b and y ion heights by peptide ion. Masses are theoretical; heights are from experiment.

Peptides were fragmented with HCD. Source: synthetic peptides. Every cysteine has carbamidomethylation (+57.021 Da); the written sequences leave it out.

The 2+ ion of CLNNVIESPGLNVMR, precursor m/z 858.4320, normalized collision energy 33
175.119: I = 40 = y1
274.122: I = 23 = b2
306.159: I = 24 = y2
388.165: I = 15 = b3
405.228: I = 13 = y3
519.271: I = 52 = y4
632.355: I = 14 = y5
689.376: I = 100 = y6

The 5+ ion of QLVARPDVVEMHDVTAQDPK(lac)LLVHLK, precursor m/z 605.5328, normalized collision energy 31
147.113: I = 26 = y1
242.150: I = 8 = b2
248.666: I = 1 = y4++
260.197: I = 12 = y2
305.208: I = 4 = y5++
333.208: I = 1 = b6++
341.218: I = 2 = b3
361.750: I = 5 = y6++
397.256: I = 25 = y3
440.256: I = 1 = b8++
461.808: I = 1 = y7++
496.324: I = 23 = y4
510.334: I = 100 = y8++
564.291: I = 1 = b15+++
567.848: I = 2 = y9++
568.357: I = 2 = b5
587.970: I = 1 = b16+++
596.000: I = 1 = y15+++
609.408: I = 36 = y5
631.877: I = 4 = y10++
665.409: I = 1 = b6
667.396: I = 1 = y11++
688.361: I = 1 = b12++
715.717: I = 1 = y18+++
717.919: I = 3 = y12++
722.492: I = 51 = y6
745.875: I = 1 = b13++
795.409: I = 4 = b14++
819.433: I = 4 = y21+++
824.967: I = 4 = y14++
843.444: I = 1 = b22+++
845.933: I = 4 = b15++
879.505: I = 1 = b8
881.451: I = 1 = b16++
893.497: I = 1 = y15++
922.608: I = 10 = y7
945.481: I = 2 = b17++
978.573: I = 1 = b9
1002.994: I = 9 = b18++
1019.661: I = 25 = y8
1051.520: I = 7 = b19++
1107.616: I = 1 = b10
1134.688: I = 5 = y9
1151.578: I = 1 = b20++
1238.656: I = 1 = b11
1262.747: I = 1 = y10
1333.784: I = 1 = y11
1690.858: I = 1 = b15

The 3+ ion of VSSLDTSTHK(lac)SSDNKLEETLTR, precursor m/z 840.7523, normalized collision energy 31
175.119: I = 100 = y1
187.108: I = 42 = b2
274.140: I = 14 = b3
276.167: I = 4 = y2
389.251: I = 6 = y3
431.237: I = 1 = y7++
490.298: I = 27 = y4
495.285: I = 25 = y8++
552.306: I = 37 = y9++
603.298: I = 2 = b6
608.296: I = 3 = b11++
619.341: I = 28 = y5
653.336: I = 4 = y11++
690.330: I = 7 = b7
696.852: I = 16 = y12++
709.326: I = 35 = b13++
748.384: I = 74 = y6
796.910: I = 3 = y13++
830.395: I = 4 = b15++
861.468: I = 49 = y7
865.439: I = 21 = y14++
915.963: I = 15 = y15++
928.437: I = 5 = b9
951.458: I = 8 = b17++
959.479: I = 45 = y16++
989.563: I = 2 = y8
1010.003: I = 51 = y17++
1066.503: I = 3 = b19++
1067.517: I = 94 = y18++
1103.605: I = 8 = y9
1124.059: I = 68 = y19++
1128.553: I = 7 = b10
1167.575: I = 60 = y20++
1211.091: I = 41 = y21++
1218.632: I = 3 = y10
1302.617: I = 2 = b12
1305.664: I = 20 = y11
1392.697: I = 17 = y12
1417.644: I = 13 = b13
1531.687: I = 2 = b14
1592.813: I = 2 = y13

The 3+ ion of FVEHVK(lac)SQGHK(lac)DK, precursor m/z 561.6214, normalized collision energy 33
247.144: I = 37 = b2
262.140: I = 29 = y2
376.187: I = 16 = b3
462.256: I = 28 = y3
536.275: I = 38 = y8++
585.809: I = 40 = y9++
654.339: I = 55 = y10++
656.336: I = 37 = y5
718.860: I = 70 = y11++
768.394: I = 37 = y12++
871.427: I = 100 = y7
1071.543: I = 37 = y8
1170.611: I = 28 = y9